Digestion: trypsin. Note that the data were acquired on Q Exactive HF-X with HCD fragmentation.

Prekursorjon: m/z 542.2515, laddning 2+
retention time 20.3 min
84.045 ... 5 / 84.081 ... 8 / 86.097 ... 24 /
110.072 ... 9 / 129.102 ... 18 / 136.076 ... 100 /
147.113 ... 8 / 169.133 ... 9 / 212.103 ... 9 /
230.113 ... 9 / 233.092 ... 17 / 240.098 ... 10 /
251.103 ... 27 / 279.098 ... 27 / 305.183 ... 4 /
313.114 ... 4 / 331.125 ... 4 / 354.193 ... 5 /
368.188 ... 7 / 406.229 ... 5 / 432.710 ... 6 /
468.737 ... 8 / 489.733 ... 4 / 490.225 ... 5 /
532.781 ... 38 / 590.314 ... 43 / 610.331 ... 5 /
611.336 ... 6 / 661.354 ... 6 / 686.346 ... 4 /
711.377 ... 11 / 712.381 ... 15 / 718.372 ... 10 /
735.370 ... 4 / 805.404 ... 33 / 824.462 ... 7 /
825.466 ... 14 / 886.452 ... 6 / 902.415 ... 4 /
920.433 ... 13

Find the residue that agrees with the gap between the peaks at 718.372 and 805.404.
Here the gap is 87.032, a match for serine (S) with its residue mass of 87.032.

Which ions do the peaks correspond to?
y(1) = 147.113, y(3) = 305.183, y(4) = 406.229, y(6) = 590.314, y(7) = 661.354, y(8) = 718.372, y(9) = 805.404, y(10) = 920.433, b(2) = 279.098, y(1)-H2O = 129.102, y(10)-H2O = 902.415, a(2) = 251.103, int DSGA = 331.125, imm K-NH3 = 84.081, imm Y = 136.076

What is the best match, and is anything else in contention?
YDSGAPSTGTK
Match confidence: confident, 99%

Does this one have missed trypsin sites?
No.